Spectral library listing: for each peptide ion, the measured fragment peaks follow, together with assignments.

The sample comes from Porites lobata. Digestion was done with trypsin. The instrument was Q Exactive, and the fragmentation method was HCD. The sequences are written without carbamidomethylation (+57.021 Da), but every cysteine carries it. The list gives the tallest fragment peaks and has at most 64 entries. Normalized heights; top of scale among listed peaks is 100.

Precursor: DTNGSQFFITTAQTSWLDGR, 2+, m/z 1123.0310
166.195 3
172.072 4 int(NG)
175.119 4 y1
199.071 3 b2-18
204.086 3
210.025 5
216.098 4 int(TN)
217.082 4 b2
232.140 53 y2
257.088 3
273.119 5 int(TNG)
276.134 4 int(QF)
313.114 3 b3-18
325.114 5
347.167 21 y3
370.136 5 b4-18
387.163 3 int(NGSQ)
388.145 12 b4
420.187 3 int(GSQF)
423.203 3 int(QFF)
440.140 3
457.167 8 b5-18
460.251 16 y4
474.194 3
475.176 7 b5
567.216 3
568.199 7
585.225 11 b6-18
586.216 4 b6-17
603.236 6 b6
646.331 14 y5
687.272 3
705.286 3
714.285 3
715.268 7
732.292 9 b7-18
733.284 8 b7-17
733.362 20 y6
750.306 12 b7
834.410 23 y7
852.352 3
862.334 5
879.361 9 b8-18
880.349 9 b8-17
897.373 8 b8
945.448 4 y8-17
962.468 25 y8
975.421 3
992.446 6 b9-18
993.439 6 b9-17
1010.457 6 b9
1033.505 29 y9
1116.551 3 y10-18
1134.553 37 y10
1191.576 3
1199.579 3
1217.594 5 y11-18
1218.578 4 y11-17
1235.601 100 y11
1331.670 3 y12-17
1348.686 53 y12
1495.753 48 y13
1642.822 28 y14
1770.880 6 y15
Match probability: 99%